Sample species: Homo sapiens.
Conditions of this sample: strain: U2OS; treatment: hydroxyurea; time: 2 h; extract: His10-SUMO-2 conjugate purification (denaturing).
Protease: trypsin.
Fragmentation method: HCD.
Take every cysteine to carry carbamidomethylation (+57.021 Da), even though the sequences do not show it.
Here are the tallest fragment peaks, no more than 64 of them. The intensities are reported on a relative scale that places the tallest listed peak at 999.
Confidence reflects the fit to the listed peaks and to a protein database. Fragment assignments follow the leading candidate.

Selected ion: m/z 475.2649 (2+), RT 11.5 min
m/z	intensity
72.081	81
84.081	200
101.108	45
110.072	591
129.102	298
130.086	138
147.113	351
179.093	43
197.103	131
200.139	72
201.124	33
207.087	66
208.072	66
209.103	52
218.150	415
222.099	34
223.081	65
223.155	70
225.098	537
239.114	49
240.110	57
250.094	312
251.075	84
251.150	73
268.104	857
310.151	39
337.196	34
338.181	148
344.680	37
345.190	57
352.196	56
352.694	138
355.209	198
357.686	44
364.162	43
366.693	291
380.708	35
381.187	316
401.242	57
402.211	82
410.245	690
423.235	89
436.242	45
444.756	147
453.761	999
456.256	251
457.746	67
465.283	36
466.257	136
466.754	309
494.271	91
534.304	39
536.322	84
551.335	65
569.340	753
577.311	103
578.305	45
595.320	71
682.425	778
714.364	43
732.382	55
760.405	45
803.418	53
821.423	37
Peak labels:
147.113 → y1 +K
218.150 → y2 +A
355.209 → y3 +H
456.256 → y4 +T
569.340 → y5 +L
682.425 → y6 +I
410.245 → y7++ +H
268.104 → b2 +(+43.01)-SH
381.187 → b3 +I
494.271 → b4 +L
595.320 → b5 +T
732.382 → b6 +H
366.693 → b6++
803.418 → b7 +A
402.211 → b7++
129.102 → y1-H2O
130.086 → y1-NH3
200.139 → y2-H2O
201.124 → y2-NH3
337.196 → y3-H2O
338.181 → y3-NH3
551.335 → y5-H2O
401.242 → y7-H2O++
250.094 → b2-H2O
577.311 → b5-H2O
714.364 → b6-H2O
357.686 → b6-H2O++
240.110 → a2
466.257 → p-H2O++
466.754 → p-NH3++
209.103 → internal HA
223.155 → internal HI-CO
239.114 → internal TH
251.150 → internal HI
310.151 → internal THA
352.196 → internal LTH
423.235 → internal LTHA
465.283 → internal HILT
84.081 → immonium K-NH3
101.108 → immonium K
110.072 → immonium H
Rank 1: (+43.01)-SHILTHAK
Reliability: 99%
Mods: carbamylation on the N-terminus | Monoisotopic mass: 948.5141 Da | Error: +1.2 ppm | From protein: Transcriptional repressor protein YY1 (YY1, P25490) | Organism: Homo sapiens | Precursor neutral mass: 948.515 Da | Order not fixed by the main ion series: none